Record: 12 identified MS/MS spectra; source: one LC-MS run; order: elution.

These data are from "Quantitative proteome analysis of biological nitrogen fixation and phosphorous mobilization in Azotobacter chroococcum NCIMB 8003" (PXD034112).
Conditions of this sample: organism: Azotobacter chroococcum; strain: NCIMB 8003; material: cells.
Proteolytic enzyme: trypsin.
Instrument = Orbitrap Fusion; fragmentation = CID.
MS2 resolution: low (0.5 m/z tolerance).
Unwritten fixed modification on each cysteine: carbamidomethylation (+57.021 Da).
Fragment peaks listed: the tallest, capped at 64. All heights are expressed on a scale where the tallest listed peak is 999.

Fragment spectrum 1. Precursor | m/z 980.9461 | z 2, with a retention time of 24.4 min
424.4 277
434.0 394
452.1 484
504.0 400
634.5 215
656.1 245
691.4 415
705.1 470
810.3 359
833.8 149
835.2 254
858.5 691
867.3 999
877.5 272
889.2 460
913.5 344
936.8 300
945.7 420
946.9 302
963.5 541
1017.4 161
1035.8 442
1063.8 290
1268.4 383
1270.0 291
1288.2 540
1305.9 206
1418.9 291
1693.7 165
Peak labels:
634.5: y6
656.1: b5 or b12-NH3++
858.5: y16++ or b16++
1305.9: y13
1418.9: y14
First choice: MNHCISGQSPSQGTTEAR, 90%
PTMs: only the fixed ones
Precursor error: +12.7 ppm
Explained intensity: 15%

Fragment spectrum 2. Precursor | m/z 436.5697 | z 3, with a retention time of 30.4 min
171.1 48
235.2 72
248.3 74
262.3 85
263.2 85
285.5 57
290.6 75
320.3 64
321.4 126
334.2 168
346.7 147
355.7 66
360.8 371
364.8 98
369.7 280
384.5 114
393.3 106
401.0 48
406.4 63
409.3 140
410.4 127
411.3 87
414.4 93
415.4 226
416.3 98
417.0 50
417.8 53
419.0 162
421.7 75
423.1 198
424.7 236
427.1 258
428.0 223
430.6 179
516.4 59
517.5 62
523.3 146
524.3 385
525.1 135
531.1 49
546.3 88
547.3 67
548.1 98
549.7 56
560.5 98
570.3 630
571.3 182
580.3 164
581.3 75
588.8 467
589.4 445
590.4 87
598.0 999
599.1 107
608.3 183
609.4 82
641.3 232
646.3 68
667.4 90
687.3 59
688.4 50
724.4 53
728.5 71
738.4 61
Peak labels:
171.1: b2
262.3: b5++
290.6: b6++
321.4: y5++
334.2: b7++
360.8: b8-H2O++
364.8: y6++
369.7: b8++
393.3: y7++
423.1: y3
430.6: prec-H2O+++
523.3: b5
570.3: y4
571.3: y4 isotope
580.3: b6
588.8: y11-H2O++
598.0: y11++
641.3: y5
667.4: b7
738.4: b8
First choice: IGRPVGSAFM[Oxidation]EK, 99%
PTMs: oxidation on M10
Precursor error: +12.9 ppm
Explained intensity: 49%

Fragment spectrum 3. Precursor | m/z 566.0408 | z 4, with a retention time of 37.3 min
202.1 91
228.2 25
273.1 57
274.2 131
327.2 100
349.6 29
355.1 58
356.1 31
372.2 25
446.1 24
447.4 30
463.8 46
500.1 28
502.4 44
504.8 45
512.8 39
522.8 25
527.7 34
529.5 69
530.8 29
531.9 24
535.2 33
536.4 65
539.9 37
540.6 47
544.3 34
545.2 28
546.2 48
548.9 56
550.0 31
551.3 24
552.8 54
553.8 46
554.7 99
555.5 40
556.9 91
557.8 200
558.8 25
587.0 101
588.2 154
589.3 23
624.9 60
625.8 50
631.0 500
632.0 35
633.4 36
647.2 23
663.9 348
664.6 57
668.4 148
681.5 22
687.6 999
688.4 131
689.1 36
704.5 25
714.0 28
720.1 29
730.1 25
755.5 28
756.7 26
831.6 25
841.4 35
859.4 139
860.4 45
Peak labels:
202.1: b2
273.1: b3
447.4: y4
587.0: y10++
588.2: y15+++
631.0: y16+++
663.9: y17+++
668.4: y11++ or b12++
687.6: y18+++
First choice: SNAVQVQKAYDMIDNHGSRK, 99%
PTMs: none
Precursor error: +14.2 ppm
Explained intensity: 48%

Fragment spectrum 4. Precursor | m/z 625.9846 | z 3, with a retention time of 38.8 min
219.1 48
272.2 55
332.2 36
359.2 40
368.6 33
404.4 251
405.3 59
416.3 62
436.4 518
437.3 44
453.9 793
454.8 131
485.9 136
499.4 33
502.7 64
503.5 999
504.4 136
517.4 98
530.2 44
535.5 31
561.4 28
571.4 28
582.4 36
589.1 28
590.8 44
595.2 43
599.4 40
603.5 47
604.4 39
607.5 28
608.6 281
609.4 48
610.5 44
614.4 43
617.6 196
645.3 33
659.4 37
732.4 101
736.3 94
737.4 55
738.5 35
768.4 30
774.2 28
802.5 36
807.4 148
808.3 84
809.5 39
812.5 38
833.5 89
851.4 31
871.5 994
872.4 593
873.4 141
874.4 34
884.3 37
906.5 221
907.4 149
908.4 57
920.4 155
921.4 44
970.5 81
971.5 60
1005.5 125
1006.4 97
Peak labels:
404.4: b8++
436.4: y8++
453.9: b9++
485.9: y9++
503.5: b10++
535.5: y10++
645.3: y6
736.3: b7
737.4: b7 isotope
807.4: b8
808.3: b8 isotope
851.4: b17++
871.5: y8
872.4: y8 isotope
906.5: b9
907.4: b9 isotope
970.5: y9
971.5: y9 isotope
1005.5: b10
1006.4: b10 isotope
First choice: HANPCGVAVVPENEGGIR, 90%
PTMs: only the fixed ones
Precursor error: +14.0 ppm
Explained intensity: 67%

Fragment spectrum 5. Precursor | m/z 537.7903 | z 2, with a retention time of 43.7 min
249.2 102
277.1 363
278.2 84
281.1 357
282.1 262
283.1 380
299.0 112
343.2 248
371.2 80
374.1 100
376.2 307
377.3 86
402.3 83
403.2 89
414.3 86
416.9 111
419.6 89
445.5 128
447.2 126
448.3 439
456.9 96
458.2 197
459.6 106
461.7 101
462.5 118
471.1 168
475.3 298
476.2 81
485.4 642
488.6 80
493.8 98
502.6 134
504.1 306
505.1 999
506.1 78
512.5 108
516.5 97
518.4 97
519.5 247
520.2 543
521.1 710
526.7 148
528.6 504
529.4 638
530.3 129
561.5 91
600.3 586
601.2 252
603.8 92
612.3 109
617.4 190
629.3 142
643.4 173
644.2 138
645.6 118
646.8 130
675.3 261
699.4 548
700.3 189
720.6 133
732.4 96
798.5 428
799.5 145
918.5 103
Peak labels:
249.2: a2
277.1: b2
343.2: y3
376.2: b3
377.3: b3 isotope
447.2: a4
458.2: y4
475.3: b4
476.2: b4 isotope
528.6: prec-H2O++
600.3: y6
601.2: y6 isotope
617.4: b6
699.4: y7
700.3: y7 isotope
732.4: b7
798.5: y8
799.5: y8 isotope
First choice: FEVVAADPAR, 99%
PTMs: none
Precursor error: +14.4 ppm
Explained intensity: 33%

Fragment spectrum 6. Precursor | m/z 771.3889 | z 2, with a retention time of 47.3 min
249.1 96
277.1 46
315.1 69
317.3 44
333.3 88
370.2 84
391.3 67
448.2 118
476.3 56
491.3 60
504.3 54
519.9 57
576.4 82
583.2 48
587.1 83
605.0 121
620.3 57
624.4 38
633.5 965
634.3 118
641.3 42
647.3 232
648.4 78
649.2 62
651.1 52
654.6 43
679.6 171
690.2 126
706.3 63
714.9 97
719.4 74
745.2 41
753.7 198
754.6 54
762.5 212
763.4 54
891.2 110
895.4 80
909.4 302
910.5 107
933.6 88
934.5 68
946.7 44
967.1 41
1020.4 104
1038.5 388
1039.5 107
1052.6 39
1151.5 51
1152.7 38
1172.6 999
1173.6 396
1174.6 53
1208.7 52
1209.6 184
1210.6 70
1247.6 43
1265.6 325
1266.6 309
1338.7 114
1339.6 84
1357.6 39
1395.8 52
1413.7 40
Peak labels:
249.1: a2
277.1: b2
315.1: y3-H2O
333.3: y3
391.3: b4
448.2: y4
476.3: a5
504.3: b5
519.9: y9++
576.4: y5
605.0: y11++
624.4: y12-H2O++
633.5: y12++ or b6
647.3: y6
648.4: y6 isotope
690.2: y13++
895.4: b8
909.4: y8
910.5: y8 isotope
1038.5: y9
1039.5: y9 isotope
1151.5: y10
1152.7: y10 isotope
1208.7: y11
1209.6: b11
1210.6: b11 isotope
1247.6: y12-H2O
1265.6: y12
1266.6: y12 isotope
1338.7: b12
1339.6: b12 isotope
1395.8: b13
First choice: YIGGLEFDAKDEGK, 99%
PTMs: none
Precursor error: +14.5 ppm
Explained intensity: 56%

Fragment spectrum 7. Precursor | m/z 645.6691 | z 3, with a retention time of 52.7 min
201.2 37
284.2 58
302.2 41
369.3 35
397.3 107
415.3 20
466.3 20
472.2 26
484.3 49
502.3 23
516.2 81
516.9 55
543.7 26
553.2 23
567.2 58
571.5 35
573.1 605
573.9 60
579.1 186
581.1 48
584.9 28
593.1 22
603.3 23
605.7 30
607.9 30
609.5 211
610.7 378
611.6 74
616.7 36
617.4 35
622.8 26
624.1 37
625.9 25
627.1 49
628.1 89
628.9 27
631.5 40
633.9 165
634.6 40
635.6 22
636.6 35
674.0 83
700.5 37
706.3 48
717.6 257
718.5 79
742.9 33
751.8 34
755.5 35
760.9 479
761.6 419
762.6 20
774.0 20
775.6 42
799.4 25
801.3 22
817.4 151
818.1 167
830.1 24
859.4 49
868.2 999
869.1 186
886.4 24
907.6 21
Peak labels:
201.2: b2
302.2: b3
397.3: b4-H2O
415.3: b4
484.3: b5-H2O
502.3: b5
516.2: y9++
573.1: y16-H2O+++
579.1: y16+++
609.5: y11++
674.0: y12++
717.6: y13++
760.9: y14++
817.4: y15++
868.2: y16++
First choice: SLTLSSEGEPLHFTTSTK, 99%
PTMs: none
Precursor error: +11.5 ppm
Explained intensity: 53%

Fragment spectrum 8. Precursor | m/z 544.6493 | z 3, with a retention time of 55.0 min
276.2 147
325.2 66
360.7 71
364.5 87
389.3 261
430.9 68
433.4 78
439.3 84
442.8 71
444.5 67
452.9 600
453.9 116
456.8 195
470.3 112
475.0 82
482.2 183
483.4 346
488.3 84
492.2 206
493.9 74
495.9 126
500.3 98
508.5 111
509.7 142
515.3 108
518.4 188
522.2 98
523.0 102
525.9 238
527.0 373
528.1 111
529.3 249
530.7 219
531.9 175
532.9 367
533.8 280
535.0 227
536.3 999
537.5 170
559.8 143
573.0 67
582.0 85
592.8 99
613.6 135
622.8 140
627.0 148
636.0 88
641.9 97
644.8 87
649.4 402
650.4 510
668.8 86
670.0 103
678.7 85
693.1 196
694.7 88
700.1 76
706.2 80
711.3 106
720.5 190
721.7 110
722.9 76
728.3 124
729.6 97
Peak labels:
276.2: y2
325.2: y5++
360.7: y6++
389.3: y3
452.9: y8++
456.8: b9++
483.4: b10-H2O++
536.3: y4
649.4: y5
720.5: y6
728.3: b7
729.6: b14++
First choice: GLKEVSNPSAIFLTR, 99%
PTMs: none
Precursor error: +13.4 ppm
Explained intensity: 32%

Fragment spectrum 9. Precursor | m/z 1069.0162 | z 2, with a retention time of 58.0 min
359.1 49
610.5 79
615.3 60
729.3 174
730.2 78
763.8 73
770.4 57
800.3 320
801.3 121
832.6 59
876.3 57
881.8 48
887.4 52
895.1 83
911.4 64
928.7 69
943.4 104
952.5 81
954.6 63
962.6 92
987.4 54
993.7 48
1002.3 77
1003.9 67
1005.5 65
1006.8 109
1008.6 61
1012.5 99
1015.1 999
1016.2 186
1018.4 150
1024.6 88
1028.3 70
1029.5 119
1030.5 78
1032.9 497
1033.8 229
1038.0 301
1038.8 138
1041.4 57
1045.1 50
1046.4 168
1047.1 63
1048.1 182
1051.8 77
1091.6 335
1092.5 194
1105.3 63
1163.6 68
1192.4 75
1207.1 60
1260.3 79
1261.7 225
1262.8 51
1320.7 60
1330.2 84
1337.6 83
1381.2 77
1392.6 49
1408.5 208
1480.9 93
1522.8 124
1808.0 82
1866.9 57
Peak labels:
359.1: y3
729.3: b7 or y7
800.3: y8
801.3: y8 isotope
876.3: b8
911.4: y9-NH3
1018.4: a10
1028.3: b10-H2O
1029.5: b10-NH3
1030.5: b10-NH3 isotope
1046.4: b10
1091.6: y10
1092.5: y10 isotope
1192.4: b11-NH3
1261.7: y12
1262.8: y12 isotope
1320.7: b12-NH3
1337.6: b12
1408.5: b13 or y13
1522.8: y14
1808.0: y17
First choice: SNQDGINFAVYQAPEGSPSR, 90%
PTMs: none
Precursor error: +14.3 ppm
Explained intensity: 36%

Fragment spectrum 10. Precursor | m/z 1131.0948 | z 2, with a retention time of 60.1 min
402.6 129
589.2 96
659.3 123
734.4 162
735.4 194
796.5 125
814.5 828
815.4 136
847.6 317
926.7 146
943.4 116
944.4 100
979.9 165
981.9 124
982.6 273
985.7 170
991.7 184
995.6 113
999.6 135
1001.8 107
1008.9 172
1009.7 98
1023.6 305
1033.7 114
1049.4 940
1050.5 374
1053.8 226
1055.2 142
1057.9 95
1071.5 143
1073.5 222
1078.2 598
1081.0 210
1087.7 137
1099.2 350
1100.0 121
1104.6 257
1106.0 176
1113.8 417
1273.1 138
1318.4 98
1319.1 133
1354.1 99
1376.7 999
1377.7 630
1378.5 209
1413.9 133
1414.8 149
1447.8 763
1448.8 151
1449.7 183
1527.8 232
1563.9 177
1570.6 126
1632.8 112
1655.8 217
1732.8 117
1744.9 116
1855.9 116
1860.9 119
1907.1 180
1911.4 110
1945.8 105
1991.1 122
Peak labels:
734.4: y6
796.5: b8-H2O
814.5: b8
815.4: b8 isotope
847.6: y7
943.4: b9
1033.7: y9
1104.6: y10
1414.8: b14
1447.8: y13
1448.8: y13 isotope
1527.8: b15
First choice: TRLGASLDELTAGELQPGYNR, 90%
PTMs: none
Precursor error: +13.4 ppm
Explained intensity: 23%

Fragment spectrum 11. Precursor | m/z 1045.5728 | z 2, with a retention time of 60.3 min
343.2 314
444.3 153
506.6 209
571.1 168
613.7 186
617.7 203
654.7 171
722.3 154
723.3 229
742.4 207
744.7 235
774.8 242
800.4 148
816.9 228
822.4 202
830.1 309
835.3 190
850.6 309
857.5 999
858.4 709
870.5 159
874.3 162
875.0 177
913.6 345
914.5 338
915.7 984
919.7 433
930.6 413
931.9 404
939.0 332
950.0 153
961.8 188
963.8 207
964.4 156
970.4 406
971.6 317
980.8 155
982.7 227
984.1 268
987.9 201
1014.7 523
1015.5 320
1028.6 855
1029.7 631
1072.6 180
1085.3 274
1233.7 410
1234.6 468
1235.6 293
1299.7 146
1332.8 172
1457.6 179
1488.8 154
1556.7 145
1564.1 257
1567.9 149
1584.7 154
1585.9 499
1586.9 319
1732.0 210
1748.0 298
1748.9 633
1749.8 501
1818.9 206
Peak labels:
343.2: y3
617.7: y11++
742.4: b6
857.5: b7
858.4: b7 isotope
970.4: b8
1233.7: y11
1567.9: b14-NH3
1584.7: b14
1748.0: b15
First choice: RNMIQVDLNGTTLQYPVK, 90%
PTMs: none
Precursor error: +15.3 ppm
Explained intensity: 20%

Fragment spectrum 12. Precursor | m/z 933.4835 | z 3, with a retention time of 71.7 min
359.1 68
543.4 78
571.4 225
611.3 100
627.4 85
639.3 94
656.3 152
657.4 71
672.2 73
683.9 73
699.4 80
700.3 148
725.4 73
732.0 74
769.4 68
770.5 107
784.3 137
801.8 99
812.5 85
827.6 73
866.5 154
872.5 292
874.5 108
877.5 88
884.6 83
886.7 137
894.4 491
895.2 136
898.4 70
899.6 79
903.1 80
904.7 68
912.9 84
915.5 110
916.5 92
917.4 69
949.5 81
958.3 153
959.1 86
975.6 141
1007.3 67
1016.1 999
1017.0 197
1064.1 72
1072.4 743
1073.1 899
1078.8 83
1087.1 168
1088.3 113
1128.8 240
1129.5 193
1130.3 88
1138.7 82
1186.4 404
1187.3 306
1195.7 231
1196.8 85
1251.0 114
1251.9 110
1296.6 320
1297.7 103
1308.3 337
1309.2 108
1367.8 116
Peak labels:
543.4: b5
611.3: y5
639.3: b6-NH3 or y17+++
656.3: b6
657.4: b6 isotope
683.9: y12++
725.4: y6
769.4: b7
784.3: y14++
884.6: b8
894.4: y16++
958.3: y17++
1072.4: y19++
1128.8: y20++
1186.4: y21++
1251.0: y22++
First choice: AINEDILDQGYTVEGNELVNHLSVR, 90%
PTMs: none
Precursor error: +14.4 ppm
Explained intensity: 29%